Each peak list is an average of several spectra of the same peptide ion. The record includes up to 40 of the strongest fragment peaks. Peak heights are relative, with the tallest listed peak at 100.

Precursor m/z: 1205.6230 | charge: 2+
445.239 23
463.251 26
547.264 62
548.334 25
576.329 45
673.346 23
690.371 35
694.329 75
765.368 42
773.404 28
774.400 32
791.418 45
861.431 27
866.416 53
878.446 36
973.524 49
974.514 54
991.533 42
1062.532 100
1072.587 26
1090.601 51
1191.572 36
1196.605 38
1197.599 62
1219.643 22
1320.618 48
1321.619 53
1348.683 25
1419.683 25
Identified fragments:
547.264	y5
694.329	y6 +F
765.368	y7 +A
866.416	y8 +T
1062.532	y10 +PV
1191.572	y11 +E
1320.618	y12 +E
1419.683	y13 +V
463.251	b4
576.329	b5 +L
690.371	b6 +N
791.418	b7 +T
878.446	b8 +S
991.533	b9 +L
1090.601	b10 +V
1219.643	b11 +E
1348.683	b12 +E
445.239	b4-H2O
673.346	b6-NH3
773.404	b7-H2O
774.400	b7-NH3
861.431	b8-NH3
973.524	b9-H2O
1072.587	b10-H2O
548.334	a5
1196.605	precursor-H2O^2
974.514	b9-H2O iso1
1321.619	y12 iso1
Candidate: FTTLLNTSLVEEPVTAFGDDLK
ID confidence: 0.99
Alternative assignments: n/a
Modified residues: none; Calculated monoisotopic mass: 2409.2315 Da; Bonds covered: 13 of 21

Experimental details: The sample under study is from Zea mays. Peptide fragmentation: CID.